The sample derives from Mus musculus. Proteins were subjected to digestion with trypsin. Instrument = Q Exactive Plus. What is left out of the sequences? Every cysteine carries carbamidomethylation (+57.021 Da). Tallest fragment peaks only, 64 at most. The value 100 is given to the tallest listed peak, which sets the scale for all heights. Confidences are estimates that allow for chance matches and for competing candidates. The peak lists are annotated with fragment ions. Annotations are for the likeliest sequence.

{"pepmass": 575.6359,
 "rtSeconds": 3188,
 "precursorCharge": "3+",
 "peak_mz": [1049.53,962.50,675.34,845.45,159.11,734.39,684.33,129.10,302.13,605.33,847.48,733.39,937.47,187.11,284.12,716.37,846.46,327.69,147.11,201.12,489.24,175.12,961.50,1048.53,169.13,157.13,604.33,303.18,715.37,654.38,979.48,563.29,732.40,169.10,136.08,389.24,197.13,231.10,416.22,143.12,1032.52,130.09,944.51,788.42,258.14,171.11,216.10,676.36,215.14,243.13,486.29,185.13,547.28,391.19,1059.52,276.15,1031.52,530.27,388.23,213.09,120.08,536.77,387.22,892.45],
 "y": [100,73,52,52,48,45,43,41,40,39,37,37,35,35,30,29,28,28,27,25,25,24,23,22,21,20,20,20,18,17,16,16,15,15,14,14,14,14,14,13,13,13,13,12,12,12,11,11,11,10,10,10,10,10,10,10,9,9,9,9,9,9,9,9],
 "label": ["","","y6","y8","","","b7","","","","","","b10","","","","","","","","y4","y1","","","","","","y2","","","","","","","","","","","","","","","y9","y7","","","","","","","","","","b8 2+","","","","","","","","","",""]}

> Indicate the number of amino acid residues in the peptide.
Length: 17 residues.

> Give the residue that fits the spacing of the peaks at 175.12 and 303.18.
The spacing of 128.06 matches glutamine (Q), whose residue mass is 128.06.

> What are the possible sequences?
* KPDGQSAPVGLVSGEQR (99%)

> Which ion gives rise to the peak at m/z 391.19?
The ion b8 2+ accounts for m/z 391.19: the first 8 residues (KPDGQSAP), charge 2+.

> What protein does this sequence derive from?
DNA-directed RNA polymerase III subunit RPC5 (Polr3e, Q9CZT4), residues 444 to 460.

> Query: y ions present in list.
y1, y2, y4, y6, y7, y8 and y9.